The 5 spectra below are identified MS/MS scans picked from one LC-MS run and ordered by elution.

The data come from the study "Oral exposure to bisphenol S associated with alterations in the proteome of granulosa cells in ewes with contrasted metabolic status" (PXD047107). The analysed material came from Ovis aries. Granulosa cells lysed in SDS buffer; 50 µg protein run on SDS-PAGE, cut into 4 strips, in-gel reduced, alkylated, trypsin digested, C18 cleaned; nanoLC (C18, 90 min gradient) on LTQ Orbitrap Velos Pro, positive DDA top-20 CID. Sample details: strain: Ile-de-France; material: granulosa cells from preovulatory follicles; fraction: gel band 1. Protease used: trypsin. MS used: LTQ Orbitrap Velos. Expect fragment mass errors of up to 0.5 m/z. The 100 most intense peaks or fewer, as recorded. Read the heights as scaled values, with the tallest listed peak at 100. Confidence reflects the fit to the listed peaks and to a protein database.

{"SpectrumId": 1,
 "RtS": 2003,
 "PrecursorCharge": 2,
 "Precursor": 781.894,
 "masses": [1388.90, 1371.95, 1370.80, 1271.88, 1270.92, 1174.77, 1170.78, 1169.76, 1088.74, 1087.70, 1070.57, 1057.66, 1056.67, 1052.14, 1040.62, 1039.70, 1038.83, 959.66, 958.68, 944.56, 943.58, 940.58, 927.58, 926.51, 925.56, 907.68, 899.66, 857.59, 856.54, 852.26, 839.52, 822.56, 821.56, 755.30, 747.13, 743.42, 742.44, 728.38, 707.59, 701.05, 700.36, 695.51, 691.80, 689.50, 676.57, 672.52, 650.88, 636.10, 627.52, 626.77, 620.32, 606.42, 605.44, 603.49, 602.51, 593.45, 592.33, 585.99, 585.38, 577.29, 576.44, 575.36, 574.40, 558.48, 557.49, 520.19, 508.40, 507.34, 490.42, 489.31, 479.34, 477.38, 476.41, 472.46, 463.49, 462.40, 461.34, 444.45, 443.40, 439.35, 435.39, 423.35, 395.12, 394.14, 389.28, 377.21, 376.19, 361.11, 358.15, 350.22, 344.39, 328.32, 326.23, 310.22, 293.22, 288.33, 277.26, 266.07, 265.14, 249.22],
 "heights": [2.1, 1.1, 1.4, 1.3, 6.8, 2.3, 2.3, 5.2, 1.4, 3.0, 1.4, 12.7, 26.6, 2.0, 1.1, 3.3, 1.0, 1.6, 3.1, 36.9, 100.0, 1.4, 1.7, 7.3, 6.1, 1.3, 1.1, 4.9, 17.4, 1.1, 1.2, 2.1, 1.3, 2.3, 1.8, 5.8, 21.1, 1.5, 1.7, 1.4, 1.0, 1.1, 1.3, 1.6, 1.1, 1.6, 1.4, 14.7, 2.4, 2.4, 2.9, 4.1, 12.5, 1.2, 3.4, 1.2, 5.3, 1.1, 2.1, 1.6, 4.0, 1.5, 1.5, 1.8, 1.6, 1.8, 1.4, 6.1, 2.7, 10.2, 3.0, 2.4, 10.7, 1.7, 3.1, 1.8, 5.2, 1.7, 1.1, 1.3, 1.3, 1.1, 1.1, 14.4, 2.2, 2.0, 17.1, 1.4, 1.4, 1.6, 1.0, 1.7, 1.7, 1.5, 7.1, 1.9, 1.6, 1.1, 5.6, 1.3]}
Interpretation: YETLISNHESTIR
P(correct): 99%
Ions assigned: 265.14 [a2] | 293.22 [b2] | 376.19 [b3-H2O] | 389.28 [y3] | 394.14 [b3] | 395.12 [b3 isotope] | 476.41 [y4] | 477.38 [y4 isotope] | 479.34 [a4] | 489.31 [b4-H2O] | 490.42 [b4-H2O isotope] | 507.34 [b4] | 508.40 [b4 isotope] | 576.44 [y10-H2O++] | 585.38 [y10++] | 602.51 [b5-H2O] | 603.49 [b5-H2O isotope] | 605.44 [y5] | 606.42 [y5 isotope] | 620.32 [b5] | 636.10 [y11++] | 742.44 [y6] | 743.42 [y6 isotope] | 856.54 [y7] | 857.59 [y7 isotope] | 925.56 [y8-H2O] | 926.51 [y8-NH3] | 927.58 [y8-NH3 isotope] | 943.58 [y8] | 944.56 [y8 isotope] | 958.68 [b8] | 959.66 [b8 isotope] | 1039.70 [y9-NH3] | 1040.62 [y9-NH3 isotope] | 1056.67 [y9] | 1057.66 [y9 isotope] | 1087.70 [b9] | 1088.74 [b9 isotope] | 1169.76 [y10] | 1170.78 [y10 isotope] | 1174.77 [b10] | 1270.92 [y11] | 1271.88 [y11 isotope] | 1388.90 [b12]

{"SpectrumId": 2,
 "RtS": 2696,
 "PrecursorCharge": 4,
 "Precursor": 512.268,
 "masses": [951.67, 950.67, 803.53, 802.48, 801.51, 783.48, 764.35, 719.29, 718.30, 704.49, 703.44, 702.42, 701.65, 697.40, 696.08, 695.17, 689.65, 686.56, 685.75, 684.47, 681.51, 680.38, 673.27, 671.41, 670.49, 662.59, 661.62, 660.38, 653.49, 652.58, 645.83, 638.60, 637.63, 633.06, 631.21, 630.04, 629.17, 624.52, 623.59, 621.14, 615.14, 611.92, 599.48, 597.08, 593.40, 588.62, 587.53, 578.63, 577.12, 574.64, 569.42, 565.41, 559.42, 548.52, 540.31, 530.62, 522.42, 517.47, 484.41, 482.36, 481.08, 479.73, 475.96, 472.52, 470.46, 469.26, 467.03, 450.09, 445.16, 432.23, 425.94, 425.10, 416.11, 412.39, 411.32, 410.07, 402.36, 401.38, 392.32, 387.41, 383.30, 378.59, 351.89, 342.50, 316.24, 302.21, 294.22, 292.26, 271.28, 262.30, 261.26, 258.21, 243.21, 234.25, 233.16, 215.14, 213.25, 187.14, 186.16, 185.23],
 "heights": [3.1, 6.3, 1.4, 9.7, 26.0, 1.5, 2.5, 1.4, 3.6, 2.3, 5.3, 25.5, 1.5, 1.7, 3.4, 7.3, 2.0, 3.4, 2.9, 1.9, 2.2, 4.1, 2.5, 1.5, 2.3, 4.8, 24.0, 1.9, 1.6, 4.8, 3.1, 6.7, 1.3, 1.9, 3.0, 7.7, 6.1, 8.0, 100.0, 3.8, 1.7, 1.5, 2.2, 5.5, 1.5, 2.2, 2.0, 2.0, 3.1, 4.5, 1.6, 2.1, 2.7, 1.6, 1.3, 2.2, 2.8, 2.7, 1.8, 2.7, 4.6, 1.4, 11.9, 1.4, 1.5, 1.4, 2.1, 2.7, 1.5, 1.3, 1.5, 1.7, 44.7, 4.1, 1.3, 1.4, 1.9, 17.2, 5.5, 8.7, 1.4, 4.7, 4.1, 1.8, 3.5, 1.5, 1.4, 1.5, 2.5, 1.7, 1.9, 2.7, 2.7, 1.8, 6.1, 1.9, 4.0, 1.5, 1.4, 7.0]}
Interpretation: TRLESDVPDLREIGSSGSK
P(correct): 99%
Ions assigned: 258.21 [b2] | 401.38 [b7++] | 416.11 [y12+++] | 482.36 [b4-H2O] | 517.47 [y10++] | 522.42 [y6] | 623.59 [y12++] | 702.42 [b6] | 703.44 [b6 isotope] | 764.35 [y8] | 801.51 [b7] | 802.48 [b7 isotope] | 950.67 [b18++]

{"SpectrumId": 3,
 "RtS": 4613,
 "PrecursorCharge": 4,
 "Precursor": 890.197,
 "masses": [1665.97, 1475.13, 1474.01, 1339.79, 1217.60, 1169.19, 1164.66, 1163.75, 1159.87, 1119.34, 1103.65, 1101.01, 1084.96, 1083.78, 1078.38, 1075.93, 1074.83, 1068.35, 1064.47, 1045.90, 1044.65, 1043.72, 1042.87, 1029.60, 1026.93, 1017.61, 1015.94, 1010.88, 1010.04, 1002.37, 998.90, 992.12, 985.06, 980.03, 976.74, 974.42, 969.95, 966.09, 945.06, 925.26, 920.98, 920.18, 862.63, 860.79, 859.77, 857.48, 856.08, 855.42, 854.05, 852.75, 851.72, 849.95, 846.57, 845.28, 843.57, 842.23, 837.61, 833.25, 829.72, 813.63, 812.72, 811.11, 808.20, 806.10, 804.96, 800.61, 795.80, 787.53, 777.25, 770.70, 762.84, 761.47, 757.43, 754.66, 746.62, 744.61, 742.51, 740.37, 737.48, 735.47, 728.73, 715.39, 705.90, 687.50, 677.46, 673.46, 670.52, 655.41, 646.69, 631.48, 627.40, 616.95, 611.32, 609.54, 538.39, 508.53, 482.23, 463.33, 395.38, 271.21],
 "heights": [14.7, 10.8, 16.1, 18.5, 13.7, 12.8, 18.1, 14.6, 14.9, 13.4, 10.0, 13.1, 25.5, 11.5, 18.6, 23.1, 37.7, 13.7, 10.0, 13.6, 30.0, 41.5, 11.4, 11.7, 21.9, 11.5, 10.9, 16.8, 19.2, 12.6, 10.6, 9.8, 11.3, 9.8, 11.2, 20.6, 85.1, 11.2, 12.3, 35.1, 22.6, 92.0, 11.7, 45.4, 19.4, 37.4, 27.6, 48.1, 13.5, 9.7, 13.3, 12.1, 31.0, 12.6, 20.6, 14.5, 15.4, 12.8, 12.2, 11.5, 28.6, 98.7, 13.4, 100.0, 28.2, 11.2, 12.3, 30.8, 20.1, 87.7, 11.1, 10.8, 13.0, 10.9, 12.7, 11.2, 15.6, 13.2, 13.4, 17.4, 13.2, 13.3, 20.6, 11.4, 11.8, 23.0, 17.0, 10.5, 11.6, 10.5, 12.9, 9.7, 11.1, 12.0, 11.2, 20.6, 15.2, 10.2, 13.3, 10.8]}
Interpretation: GVTFLLRQEGEDQFVEVAEAPEATQASFPVHR
P(correct): 99%
Ions assigned: 508.53 [y4] | 631.48 [b6] | 655.41 [y5] | 670.52 [y12++] | 673.46 [b12++] | 737.48 [b13++] | 742.51 [y6] | 770.70 [y14++] | 787.53 [b7] | 806.10 [y15++] | 811.11 [b14++] | 846.57 [y16-H2O++] | 855.42 [y16++] | 860.79 [b15++] | 920.18 [y17++] | 925.26 [b16++] | 969.95 [y18++] | 976.74 [y26+++] | 1010.04 [b18++] | 1074.83 [b19++] | 1164.66 [y21++] | 1339.79 [y12]

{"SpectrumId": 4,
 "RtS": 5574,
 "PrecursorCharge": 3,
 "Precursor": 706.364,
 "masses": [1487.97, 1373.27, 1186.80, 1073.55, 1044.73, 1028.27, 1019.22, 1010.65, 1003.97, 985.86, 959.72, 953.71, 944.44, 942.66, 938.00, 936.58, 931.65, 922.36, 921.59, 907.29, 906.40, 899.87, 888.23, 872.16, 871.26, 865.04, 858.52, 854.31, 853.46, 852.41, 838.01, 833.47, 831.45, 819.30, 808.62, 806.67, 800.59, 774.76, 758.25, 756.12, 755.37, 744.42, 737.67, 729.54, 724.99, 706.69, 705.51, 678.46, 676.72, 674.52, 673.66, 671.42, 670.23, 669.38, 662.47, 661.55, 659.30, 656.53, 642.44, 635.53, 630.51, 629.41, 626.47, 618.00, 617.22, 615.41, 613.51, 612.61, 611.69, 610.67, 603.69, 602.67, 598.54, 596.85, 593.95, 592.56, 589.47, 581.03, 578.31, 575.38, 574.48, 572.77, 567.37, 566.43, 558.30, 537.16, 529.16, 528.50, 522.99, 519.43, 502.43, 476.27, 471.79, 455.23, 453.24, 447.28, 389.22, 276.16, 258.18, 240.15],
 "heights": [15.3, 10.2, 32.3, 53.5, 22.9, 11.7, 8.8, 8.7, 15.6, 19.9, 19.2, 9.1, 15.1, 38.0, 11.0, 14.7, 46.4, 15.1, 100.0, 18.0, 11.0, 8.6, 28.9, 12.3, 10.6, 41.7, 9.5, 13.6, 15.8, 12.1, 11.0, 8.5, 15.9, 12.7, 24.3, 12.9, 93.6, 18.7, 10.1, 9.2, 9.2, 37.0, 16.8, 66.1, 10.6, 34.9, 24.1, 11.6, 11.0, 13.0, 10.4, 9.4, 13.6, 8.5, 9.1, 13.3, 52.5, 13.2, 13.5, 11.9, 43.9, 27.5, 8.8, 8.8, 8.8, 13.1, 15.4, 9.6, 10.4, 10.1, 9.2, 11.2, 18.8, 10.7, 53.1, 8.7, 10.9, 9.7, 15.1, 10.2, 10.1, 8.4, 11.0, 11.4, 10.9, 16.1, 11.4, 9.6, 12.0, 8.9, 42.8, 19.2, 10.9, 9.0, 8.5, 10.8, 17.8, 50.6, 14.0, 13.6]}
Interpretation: AQGGTNINDAMLMAVQLLEK
P(correct): 99%
Ions assigned: 240.15 [b3-NH3] | 276.16 [y2] | 389.22 [y3] | 471.79 [b10++] | 502.43 [y4] | 528.50 [b11-H2O++] | 593.95 [b12++] | 630.51 [y5] | 642.44 [b7] | 659.30 [b13++] | 729.54 [y6] | 744.42 [b15++] | 800.59 [y7] | 808.62 [b16++] | 853.46 [b9-H2O] | 865.04 [b17++] | 921.59 [b18++] | 931.65 [y8] | 942.66 [b10] | 959.72 [y18++] | 1044.73 [y9] | 1073.55 [b11]

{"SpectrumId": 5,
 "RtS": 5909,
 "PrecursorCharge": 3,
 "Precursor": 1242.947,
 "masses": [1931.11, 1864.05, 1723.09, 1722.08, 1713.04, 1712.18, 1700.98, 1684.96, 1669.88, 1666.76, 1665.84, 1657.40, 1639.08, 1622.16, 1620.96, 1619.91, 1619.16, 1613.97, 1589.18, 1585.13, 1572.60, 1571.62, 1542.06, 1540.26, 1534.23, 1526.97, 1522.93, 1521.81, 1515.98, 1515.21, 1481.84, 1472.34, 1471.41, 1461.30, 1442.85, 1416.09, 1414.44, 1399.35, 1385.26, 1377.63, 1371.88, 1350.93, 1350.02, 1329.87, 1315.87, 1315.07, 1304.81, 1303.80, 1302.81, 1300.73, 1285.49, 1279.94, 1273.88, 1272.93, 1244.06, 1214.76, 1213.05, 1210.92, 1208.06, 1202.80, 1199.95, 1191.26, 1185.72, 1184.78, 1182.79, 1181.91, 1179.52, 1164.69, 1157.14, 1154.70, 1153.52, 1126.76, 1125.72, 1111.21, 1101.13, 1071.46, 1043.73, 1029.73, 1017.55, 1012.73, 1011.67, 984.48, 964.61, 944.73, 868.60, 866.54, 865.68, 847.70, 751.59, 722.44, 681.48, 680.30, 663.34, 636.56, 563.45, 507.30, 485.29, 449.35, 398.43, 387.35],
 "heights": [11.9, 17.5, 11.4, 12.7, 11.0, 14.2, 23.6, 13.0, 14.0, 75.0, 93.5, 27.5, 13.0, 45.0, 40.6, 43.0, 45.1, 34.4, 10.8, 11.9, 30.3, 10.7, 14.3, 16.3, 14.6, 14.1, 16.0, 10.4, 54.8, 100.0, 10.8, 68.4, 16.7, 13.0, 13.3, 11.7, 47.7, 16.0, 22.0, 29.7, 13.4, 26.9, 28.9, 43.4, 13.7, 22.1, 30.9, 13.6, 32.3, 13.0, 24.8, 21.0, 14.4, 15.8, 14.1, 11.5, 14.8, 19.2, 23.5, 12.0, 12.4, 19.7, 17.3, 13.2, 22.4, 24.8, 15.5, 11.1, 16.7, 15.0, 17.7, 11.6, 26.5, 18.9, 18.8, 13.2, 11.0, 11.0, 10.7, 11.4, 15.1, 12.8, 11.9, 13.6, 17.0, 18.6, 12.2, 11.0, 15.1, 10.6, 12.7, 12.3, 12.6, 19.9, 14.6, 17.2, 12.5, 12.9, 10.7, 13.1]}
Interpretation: TGPAASTLSDGAAAEALVESSEVAVIGFFKDVESDSAK
P(correct): 99%
Ions assigned: 485.29 [b6] | 507.30 [y5] | 563.45 [y10++] | 964.61 [y18++] | 1125.72 [y10] | 1126.76 [y10 isotope] | 1153.52 [b14-H2O] | 1154.70 [b14-H2O isotope] | 1199.95 [b26++] | 1300.73 [b15] | 1329.87 [y12] | 1350.02 [y26++] | 1385.26 [y27++] | 1442.85 [y13] | 1471.41 [y29++] | 1515.21 [y30++] | 1571.62 [y31++] | 1622.16 [y32++] | 1700.98 [y34++] | 1712.18 [b35++ or y16]